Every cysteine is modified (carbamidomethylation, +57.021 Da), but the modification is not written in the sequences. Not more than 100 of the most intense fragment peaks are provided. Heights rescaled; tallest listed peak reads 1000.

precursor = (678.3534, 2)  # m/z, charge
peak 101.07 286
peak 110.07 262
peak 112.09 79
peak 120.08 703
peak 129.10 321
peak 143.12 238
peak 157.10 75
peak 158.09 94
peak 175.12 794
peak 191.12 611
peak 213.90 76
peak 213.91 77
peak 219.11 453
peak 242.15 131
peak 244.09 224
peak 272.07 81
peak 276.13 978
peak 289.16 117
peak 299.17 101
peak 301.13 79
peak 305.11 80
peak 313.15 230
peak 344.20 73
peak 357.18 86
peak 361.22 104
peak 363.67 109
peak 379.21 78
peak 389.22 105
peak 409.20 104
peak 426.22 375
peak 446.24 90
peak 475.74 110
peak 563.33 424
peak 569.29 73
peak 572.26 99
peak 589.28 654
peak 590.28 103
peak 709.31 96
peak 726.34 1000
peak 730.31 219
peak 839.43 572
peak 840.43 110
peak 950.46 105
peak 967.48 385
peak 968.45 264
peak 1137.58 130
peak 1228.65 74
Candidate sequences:
- AFGLQIHYHNR - near certain, 99%
Modified residues: none | Calculated monoisotopic mass: 1354.6895 Da | Precursor mass error: +2.1 ppm | Share of listed intensity explained: 76% | Cleavages seen: 9 of 10 | Order taken from the database: A1-F2
Marked peaks: imm Q 101.07, imm H 110.07, imm R-NH3 112.09, imm F 120.08, y1-NH3 158.09, y1 175.12, a2 191.12, b2 219.11, LQ internal 242.15, b3 276.13, y2 289.16, GLQ internal 299.17, HY internal 301.13, a4 361.22, y5++ 363.67, QIH internal 379.21, b4 389.22, y3-NH3 409.20, y3 426.22, FGLQ internal 446.24, y7-NH3++ 475.74, y9++ 569.29, y4-NH3 572.26, y4 589.28, y5-NH3 709.31, y5 726.34, y6 839.43, y7-NH3 950.46, y7 967.48, y9 1137.58

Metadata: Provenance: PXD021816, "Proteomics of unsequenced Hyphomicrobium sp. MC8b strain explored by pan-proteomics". Organism of origin: Hyphomicrobium sp. MC8b. Conditions of this sample: strain: MC8b; material: cells; medium: mineral minimal medium; time: exponential phase; genome: PRJEB40967. enzyme=trypsin. What were the spectra measured on? Q Exactive HF.